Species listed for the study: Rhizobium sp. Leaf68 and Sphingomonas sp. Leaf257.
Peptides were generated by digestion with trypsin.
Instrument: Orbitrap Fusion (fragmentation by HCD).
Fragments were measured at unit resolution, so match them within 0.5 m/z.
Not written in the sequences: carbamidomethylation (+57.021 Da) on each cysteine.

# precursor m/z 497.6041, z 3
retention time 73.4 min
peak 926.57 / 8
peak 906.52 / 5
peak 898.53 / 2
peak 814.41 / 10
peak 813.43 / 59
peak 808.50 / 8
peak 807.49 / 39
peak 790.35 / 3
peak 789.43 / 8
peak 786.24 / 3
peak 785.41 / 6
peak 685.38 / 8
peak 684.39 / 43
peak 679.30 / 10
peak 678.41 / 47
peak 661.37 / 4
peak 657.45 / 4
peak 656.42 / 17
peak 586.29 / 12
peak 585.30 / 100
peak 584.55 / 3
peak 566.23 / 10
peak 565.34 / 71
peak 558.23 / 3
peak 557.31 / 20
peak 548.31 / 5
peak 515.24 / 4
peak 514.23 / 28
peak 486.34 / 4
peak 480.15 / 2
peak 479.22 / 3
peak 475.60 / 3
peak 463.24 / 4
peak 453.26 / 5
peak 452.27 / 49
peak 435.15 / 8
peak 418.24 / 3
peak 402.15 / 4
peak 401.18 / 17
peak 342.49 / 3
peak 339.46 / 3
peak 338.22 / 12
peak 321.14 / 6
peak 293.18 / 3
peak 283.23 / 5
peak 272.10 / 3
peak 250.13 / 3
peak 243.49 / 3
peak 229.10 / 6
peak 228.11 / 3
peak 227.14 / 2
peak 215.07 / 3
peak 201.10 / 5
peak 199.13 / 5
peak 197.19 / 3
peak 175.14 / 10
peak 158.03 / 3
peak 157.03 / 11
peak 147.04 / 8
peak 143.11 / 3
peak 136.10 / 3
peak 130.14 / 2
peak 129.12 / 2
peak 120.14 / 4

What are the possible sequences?
RDEIAVELLNYR (almost certain)

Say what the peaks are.
585.30 -> b5 | 565.34 -> y4 | 813.43 -> b7 | 452.27 -> y3 | 678.41 -> y5 | 684.39 -> b6 | 807.49 -> y6 | 514.23 -> b4 | 557.31 -> a5 | 656.42 -> a6 | 401.18 -> b3 | 338.22 -> y2 | 586.29 -> b5 iso1 | 157.03 -> y1-18 | 679.30 -> y5 iso1 | 175.14 -> y1 | 566.23 -> y4 iso1 | 814.41 -> b7 iso1 | 789.43 -> y6-18 | 435.15 -> y3-17 | 685.38 -> b6 iso1 | 808.50 -> y6 iso1 | 926.57 -> b8 | 321.14 -> y2-17 | 906.52 -> y7 | 453.26 -> y3 iso1 | 548.31 -> y4-17 | 201.10 -> b3(2+) | 486.34 -> a4 | 515.24 -> b4 iso1 | 661.37 -> y5-17 | 402.15 -> b3 iso1 | 272.10 -> b2 | 293.18 -> b5(2+) | 790.35 -> y6-18 iso1 | 136.10 -> immonium Y | 129.12 -> a1

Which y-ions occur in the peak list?
y1, y2, y3, y4, y5, y6 and y7.

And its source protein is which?
histidine kinase (N4G62_18230, A0ABU5LVL5, Sphingomonas sanguinis), residues 106 to 117; it is shared, with other genes numbering 4.

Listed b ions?
b2, b3, b4, b5, b6, b7 and b8.